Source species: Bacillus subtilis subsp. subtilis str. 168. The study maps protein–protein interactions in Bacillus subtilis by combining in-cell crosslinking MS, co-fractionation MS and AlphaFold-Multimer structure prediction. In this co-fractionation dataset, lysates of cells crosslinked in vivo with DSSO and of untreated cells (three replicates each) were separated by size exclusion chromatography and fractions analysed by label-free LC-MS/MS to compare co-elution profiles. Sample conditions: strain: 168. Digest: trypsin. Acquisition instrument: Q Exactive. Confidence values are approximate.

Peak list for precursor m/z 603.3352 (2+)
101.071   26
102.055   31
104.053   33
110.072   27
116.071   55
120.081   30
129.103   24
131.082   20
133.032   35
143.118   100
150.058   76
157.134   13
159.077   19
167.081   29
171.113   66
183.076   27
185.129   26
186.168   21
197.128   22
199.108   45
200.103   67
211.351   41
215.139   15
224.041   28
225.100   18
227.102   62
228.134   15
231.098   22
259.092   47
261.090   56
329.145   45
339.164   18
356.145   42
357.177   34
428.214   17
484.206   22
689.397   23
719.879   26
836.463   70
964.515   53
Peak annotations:
y6 689.397
y7 +F 836.463
y9 +GA 964.515
b2 +GL 171.113
a2 143.118
AGA internal 200.103
Imm-F 120.081
First choice: GLAGAFNSSVLR(me)
Estimated confidence: very weak, 35%